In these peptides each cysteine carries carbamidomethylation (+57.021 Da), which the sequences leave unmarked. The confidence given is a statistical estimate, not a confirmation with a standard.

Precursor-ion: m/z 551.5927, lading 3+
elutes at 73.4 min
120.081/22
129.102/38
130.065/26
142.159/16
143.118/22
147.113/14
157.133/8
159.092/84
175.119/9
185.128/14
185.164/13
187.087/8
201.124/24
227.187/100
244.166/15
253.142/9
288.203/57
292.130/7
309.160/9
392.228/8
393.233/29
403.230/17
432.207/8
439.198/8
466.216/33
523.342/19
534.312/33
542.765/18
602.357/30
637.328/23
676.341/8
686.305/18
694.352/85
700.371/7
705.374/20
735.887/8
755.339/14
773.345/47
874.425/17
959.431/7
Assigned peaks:
- 175.12: y1 +R
- 288.20: y2 +L
- 403.23: y3 +D
- 637.33: y5 +SF
- 694.35: y6 +G
- 686.31: b6
- 773.35: b7 +S
- 959.43: b8 +W
- 676.34: y6-H2O
- 432.21: y7-NH3 2+
- 755.34: b7-H2O
- 143.12: a2
- 292.13: int GSF
- 120.08: imm F
- 159.09: imm W
Best match: GLERN[+0.9840]DSWGSFDLR (near certain)
Elemental formula: C71H105N21O25
Calculated mass: 1651.7590 Da
Precursor error: -1.7 ppm
Backbone bonds with an ion: 7 of 13
From protein: FMR1-interacting protein NUFIP2 (NUFIP2, Q7Z417)
Organism: Homo sapiens
Measured neutral mass: 1651.756 Da
Order taken from the database: G1-D6, S10-F11

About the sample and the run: The biological source of the sample is Homo sapiens. Digestion enzyme: trypsin. These are HCD spectra.